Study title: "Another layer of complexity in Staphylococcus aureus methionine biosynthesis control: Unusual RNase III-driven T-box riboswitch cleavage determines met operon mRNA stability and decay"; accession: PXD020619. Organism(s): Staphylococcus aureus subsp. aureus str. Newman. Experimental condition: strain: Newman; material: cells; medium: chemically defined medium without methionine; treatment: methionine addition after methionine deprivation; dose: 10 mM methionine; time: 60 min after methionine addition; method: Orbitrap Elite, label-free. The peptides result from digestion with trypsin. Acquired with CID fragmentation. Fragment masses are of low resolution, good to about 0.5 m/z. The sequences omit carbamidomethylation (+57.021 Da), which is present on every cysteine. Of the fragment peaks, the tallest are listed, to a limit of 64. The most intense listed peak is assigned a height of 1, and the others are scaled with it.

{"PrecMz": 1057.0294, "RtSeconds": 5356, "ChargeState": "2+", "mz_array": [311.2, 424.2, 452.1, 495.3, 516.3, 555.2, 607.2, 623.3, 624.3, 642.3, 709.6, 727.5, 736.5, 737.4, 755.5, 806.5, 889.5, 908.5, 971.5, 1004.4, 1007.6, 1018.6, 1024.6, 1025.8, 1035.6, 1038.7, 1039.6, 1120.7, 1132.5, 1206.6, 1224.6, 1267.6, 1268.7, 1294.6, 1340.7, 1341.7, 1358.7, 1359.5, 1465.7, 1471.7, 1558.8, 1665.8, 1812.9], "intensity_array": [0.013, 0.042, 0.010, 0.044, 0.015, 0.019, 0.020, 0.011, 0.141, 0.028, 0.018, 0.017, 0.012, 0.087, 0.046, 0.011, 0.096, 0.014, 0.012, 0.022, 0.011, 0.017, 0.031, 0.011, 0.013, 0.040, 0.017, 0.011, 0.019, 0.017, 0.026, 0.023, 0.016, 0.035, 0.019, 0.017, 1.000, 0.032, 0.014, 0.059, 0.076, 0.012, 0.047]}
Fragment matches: 889.5 (y9), 1358.7 (y13), 1471.7 (y14), 1558.8 (y15), 642.3 (b7), 755.5 (b8), 1224.6 (b12), 1465.7 (b15), 1665.8 (b17), 1812.9 (b18), 424.2 (b5-18), 624.3 (b7-18), 737.4 (b8-18), 1206.6 (b12-18), 1359.5 (y13+i)
What it could be: {"AGLAEISIPENEPGSSIM(+15.99)PGK": "90%"}
PTMs: oxidation on M18
Calculated monoisotopic mass: 2112.0409 Da
Explained intensity: 77%
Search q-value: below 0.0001
Source protein: Fumarate hydratase class II (fumC, P64172)
Position in protein: 302-322